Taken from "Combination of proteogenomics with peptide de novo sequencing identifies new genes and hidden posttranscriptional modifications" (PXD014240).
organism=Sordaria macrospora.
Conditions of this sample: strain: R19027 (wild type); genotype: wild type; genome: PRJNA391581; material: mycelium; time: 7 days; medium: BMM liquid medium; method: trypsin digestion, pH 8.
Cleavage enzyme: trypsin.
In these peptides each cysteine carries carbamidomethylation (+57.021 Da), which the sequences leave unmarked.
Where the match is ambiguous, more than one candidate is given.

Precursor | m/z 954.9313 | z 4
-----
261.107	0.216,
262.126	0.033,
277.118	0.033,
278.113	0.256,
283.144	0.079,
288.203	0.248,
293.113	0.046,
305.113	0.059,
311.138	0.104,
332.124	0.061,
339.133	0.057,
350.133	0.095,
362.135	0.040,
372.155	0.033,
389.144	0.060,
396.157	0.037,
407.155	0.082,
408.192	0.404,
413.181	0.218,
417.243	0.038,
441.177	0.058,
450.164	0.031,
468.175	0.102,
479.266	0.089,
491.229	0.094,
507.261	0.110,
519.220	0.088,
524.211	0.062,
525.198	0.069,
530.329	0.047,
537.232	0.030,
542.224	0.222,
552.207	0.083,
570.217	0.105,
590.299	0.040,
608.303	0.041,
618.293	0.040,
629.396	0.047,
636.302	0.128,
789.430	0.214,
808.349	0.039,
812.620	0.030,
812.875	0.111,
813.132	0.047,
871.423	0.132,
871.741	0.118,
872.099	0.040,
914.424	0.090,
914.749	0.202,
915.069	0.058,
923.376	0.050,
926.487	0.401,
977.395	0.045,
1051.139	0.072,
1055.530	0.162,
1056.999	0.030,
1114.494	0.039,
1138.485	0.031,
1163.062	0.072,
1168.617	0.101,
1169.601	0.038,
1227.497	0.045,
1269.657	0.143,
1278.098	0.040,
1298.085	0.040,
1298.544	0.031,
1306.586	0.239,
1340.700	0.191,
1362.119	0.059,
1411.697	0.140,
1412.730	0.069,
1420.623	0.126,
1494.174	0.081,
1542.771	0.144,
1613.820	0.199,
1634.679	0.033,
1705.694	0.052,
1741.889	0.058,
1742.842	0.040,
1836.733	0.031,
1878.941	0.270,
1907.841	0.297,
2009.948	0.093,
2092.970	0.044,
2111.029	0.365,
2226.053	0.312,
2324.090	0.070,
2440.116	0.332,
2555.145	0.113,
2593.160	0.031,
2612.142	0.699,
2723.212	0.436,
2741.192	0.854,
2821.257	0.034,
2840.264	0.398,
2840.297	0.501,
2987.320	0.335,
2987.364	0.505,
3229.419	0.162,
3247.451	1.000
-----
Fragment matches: 278.113 (b3); 283.144 (int YF-CO); 288.203 (y2); 293.113 (int YE); 311.138 (int YF); 332.124 (int GYE-H2O); 350.133 (int GYE); 408.192 (int PYF); 413.181 (a4); 417.243 (y3); 441.177 (b4); 507.261 (int PYFV); 530.329 (y4); 537.232 (int EPYF); 542.224 (a5); 552.207 (b5-H2O); 570.217 (b5); 629.396 (y5); 636.302 (int PYFVE); 789.430 (y6); 871.423 (y15++); 914.424 (y24+++); 926.487 (y7); 977.395 (b8); 1055.530 (y8); 1163.062 (y20++); 1168.617 (y9); 1269.657 (y10); 1278.098 (y22++); 1298.085 (y23-NH3++); 1306.586 (y23++); 1340.700 (y11); 1362.119 (y24-H2O++); 1494.174 (y26++); 1542.771 (y13); 1613.820 (y14); 1741.889 (y15); 1878.941 (y16); 2009.948 (y17); 2092.970 (y18-H2O); 2111.029 (y18); 2226.053 (y19); 2440.116 (y21); 2555.145 (y22); 2612.142 (y23); 2723.212 (y24-H2O); 2741.192 (y24); 2840.297 (y25); 2987.364 (y26); 3229.419 (y28-H2O); 3247.451 (y28)
Sequences that fit: {"GYGYEPYFVEGDDVDTMHQAMAATLEHCVLEIR": 0.99}
PTMs: only the fixed ones | Elemental formula: C167H246N42O55S3 | Calculated monoisotopic mass: 3815.6906 Da | Bond coverage: 27 of 32 | Protein: Phosphoketolase (SMACR_06396, A0A8S8ZI62) | Neutral mass: 3815.696 Da | Residues whose order the peaks leave open: G1-G3, P6-Y7, M21-A22, I32-R33